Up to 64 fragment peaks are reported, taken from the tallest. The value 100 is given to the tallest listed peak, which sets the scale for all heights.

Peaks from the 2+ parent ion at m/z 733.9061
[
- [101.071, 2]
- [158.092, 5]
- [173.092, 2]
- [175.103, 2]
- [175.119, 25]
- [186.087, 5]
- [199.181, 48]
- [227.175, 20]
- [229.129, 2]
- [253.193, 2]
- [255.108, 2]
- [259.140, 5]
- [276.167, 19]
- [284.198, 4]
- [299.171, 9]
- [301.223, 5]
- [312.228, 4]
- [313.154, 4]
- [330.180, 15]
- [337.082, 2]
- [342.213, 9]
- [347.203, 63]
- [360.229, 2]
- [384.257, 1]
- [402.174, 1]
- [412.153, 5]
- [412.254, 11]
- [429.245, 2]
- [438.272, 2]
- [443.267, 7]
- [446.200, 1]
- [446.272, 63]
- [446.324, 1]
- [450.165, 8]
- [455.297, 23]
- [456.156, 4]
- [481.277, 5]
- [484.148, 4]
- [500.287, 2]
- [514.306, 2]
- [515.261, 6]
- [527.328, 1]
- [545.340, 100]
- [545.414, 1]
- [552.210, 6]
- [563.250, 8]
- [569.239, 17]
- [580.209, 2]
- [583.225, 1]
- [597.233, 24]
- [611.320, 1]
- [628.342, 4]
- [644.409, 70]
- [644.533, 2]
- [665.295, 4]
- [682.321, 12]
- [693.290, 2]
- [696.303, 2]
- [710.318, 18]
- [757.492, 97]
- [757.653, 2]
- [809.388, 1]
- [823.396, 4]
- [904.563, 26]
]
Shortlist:
* LLGQC[Trioxidation]FLVVVATR (confidence 90%)
Modified residues: trioxidation on C5
Molecular formula: C65H111N17O19S
Calculated monoisotopic mass: 1465.7963 Da
Precursor error: +0.9 ppm
Matched intensity: 81%
Precursor neutral mass: 1465.798 Da
Order taken from the database: none
Annotation:
101.071 imm(Q)
158.092 y1-NH3
173.092 internal AT
175.119 y1
186.087 internal GQ
199.181 a2
227.175 b2
259.140 y2-NH3
276.167 y2
284.198 b3
299.171 internal LGQ
312.228 internal LVV
330.180 y3-NH3
337.082 internal GQC[Trioxidation]
347.203 y3
360.229 internal FLV
384.257 a4
412.153 internal C[Trioxidation]FL
412.254 b4
429.245 y4-NH3
446.272 y4
450.165 internal LGQC[Trioxidation]
484.148 internal GQC[Trioxidation]F
527.328 y5-H2O
545.340 y5
563.250 b5
644.409 y6
682.321 a6
693.290 b6-NH3
710.318 b6
757.492 y7
823.396 b7
904.563 y8

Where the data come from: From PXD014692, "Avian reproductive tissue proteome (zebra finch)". Sample: Taeniopygia guttata. Sample conditions: run type: fraction series; extract: RIPA buffer protein extract, SDS-PAGE in-gel tryptic digest. Digestion enzyme: trypsin. The fragmentation method was HCD, and the measurements were made on Q Exactive.